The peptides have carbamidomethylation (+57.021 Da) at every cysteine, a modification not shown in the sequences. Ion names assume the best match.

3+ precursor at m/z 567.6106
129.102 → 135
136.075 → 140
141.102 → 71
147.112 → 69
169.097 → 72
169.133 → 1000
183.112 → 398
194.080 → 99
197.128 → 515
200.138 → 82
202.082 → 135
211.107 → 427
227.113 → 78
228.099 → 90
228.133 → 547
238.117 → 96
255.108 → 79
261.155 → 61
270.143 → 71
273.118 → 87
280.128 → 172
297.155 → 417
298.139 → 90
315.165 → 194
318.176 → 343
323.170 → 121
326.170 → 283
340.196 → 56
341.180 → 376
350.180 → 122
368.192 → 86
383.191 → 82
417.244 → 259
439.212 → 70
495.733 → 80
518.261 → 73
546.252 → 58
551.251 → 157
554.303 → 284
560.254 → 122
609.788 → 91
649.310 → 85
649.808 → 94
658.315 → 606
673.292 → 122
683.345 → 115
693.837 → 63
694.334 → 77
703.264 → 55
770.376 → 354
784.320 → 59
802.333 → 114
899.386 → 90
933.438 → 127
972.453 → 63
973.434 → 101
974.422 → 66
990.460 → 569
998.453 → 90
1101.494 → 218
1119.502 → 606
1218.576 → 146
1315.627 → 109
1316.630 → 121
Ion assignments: 147.112 = y1 +K | 261.155 = y2 +N | 318.176 = y3 +G | 417.244 = y4 +V | 554.303 = y5 +H | 683.345 = y6 +E | 770.376 = y7 +S | 933.438 = y8 +Y | 990.460 = y9 +G | 495.733 = y9++ | 1119.502 = y10 +E | 560.254 = y10++ | 1218.576 = y11 +V | 609.788 = y11++ | 1315.627 = y12 +P | 658.315 = y12++ | 693.837 = y13++ +A | 228.133 = b2 +LN | 315.165 = b3 +S | 129.102 = y1-H2O | 972.453 = y9-H2O | 973.434 = y9-NH3 | 1101.494 = y10-H2O | 551.251 = y10-H2O++ | 649.310 = y12-H2O++ | 211.107 = b2-NH3 | 297.155 = b3-H2O | 298.139 = b3-NH3 | 368.192 = b4-H2O | 694.334 = b7-NH3 | 200.138 = a2 | 141.102 = int. AP-CO | 169.097 = int. AP | 169.133 = int. PV-CO | 197.128 = int. PV | 202.082 = int. NS | 255.108 = int. NSA-H2O | 273.118 = int. NSA | 326.170 = int. PVE | 383.191 = int. PVEG | 546.252 = int. PVEGY | 136.075 = immonium Y | 649.808 = y12-H2O++ isotope | 1316.630 = y12 isotope
Best candidate: LNSAPVEGYSEHVGNK
Certainty: 99%
Modified residues: none
Chemical formula: C73H113N21O26
Precursor error: -3.9 ppm
Protein: Lactosylceramide alpha-2,3-sialyltransferase (ST3GAL5, Q9UNP4)
Residues: 222-237
Order not shown by the fragments: L1-N2

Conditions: Species sampled: Homo sapiens. Protein cleavage by trypsin. Precursors were fragmented using HCD.